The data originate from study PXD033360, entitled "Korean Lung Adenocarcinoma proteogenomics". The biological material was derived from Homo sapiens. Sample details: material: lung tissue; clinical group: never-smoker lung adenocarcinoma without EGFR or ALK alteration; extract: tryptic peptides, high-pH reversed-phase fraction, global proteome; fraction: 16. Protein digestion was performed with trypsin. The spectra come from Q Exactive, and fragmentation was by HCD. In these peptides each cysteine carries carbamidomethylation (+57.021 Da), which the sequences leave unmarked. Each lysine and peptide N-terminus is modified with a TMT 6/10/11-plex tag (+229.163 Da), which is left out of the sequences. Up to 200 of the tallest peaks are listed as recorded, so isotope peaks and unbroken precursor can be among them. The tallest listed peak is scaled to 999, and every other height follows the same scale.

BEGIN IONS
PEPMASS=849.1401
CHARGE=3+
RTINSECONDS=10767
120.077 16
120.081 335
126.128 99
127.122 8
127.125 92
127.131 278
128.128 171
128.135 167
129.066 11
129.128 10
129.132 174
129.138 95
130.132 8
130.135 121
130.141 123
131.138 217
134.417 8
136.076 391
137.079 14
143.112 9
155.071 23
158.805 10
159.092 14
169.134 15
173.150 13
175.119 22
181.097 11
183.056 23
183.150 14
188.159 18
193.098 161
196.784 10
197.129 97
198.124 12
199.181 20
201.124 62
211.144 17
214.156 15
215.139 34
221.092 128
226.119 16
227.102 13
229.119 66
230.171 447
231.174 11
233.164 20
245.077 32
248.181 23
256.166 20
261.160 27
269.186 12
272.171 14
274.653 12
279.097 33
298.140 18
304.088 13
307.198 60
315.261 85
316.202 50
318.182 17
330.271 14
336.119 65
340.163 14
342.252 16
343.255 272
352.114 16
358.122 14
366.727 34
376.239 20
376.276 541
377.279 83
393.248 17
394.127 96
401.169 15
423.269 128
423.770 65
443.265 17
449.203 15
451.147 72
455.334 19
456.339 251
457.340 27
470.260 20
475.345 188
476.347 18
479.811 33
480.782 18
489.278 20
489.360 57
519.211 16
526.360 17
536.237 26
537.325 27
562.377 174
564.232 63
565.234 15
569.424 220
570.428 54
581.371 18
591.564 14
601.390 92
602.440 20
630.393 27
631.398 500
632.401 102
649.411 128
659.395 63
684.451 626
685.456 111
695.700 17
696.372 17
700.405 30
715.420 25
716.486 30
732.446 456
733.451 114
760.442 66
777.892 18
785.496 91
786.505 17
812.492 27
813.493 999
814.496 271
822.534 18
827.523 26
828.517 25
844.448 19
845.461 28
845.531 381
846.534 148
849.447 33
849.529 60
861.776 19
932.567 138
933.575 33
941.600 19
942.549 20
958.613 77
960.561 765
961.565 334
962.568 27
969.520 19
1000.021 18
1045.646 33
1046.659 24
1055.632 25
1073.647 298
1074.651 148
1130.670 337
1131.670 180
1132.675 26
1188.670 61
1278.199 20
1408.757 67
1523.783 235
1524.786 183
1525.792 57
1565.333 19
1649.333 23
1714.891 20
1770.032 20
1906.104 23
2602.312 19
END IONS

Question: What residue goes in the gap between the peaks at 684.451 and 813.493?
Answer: Observed 129.042, residue mass 129.043, matched to glutamate (E).

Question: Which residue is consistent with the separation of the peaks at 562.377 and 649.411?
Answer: Here the gap is 87.034, a match for serine (S) with its residue mass of 87.032.

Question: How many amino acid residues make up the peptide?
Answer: The peptide is 18 residues long.

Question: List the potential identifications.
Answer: LLLDEFLGYDDILM[Oxidation]SSVK
Reliability: 90%

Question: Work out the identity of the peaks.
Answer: 376.276 y1, 475.345 y2, 562.377 y3, 649.411 y4, 343.255 b1, 456.339 b2, 569.424 b3, 684.451 b4, 813.493 b5, 960.561 b6, 1073.647 b7, 1130.670 b8, 1408.757 b10, 1523.783 b11, 631.398 y4-H2O, 316.202 y4-H2O 2+, 732.446 y5-CH4SO, 845.531 y6-CH4SO, 958.613 y7-CH4SO, 1188.670 y9-CH4SO, 1714.891 y13-H2O, 942.549 b6-H2O, 1055.632 b7-H2O, 315.261 a1, 785.496 a5, 932.567 a6, 1045.646 a7, 193.098 internal GY-CO, 201.124 internal LD-CO, 221.092 internal GY, 229.119 internal LD, 233.164 internal FL-CO, 245.077 internal DE, 261.160 internal FL, 279.097 internal YD, 318.182 internal FLG, 336.119 internal GYD, 394.127 internal YDD, 449.203 internal LGYD, 451.147 internal GYDD, 120.081 imm(F), 136.076 imm(Y), 230.171 cleaved tag, 126.128 reporter, 127.122 reporter, 127.125 reporter, 127.131 reporter, 128.128 reporter, 128.135 reporter, 129.128 reporter, 129.132 reporter, 129.138 reporter, 130.132 reporter, 130.135 reporter, 130.141 reporter, 131.138 reporter, 137.079 imm(Y) M+1, 231.174 cleaved tag M+1, 377.279 y1 M+1, 457.340 b2 M+1, 476.347 y2 M+1, 570.428 b3 M+1, 632.401 y4-H2O M+1, 685.456 b4 M+1, 733.451 y5-CH4SO M+1, 786.505 a5 M+1, 814.496 b5 M+1, 846.534 y6-CH4SO M+1, 933.575 a6 M+1, 961.565 b6 M+1, 962.568 b6 M+2, 1046.659 a7 M+1, 1074.651 b7 M+1, 1131.670 b8 M+1, 1132.675 b8 M+2, 1524.786 b11 M+1, 1525.792 b11 M+2

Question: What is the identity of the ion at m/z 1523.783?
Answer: m/z 1523.783 is assigned as b11, that is, the first 11 residues (LLLDEFLGYDD), charge 1+.

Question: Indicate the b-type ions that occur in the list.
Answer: b1, b2, b3, b4, b5, b6, b7, b8, b10 and b11.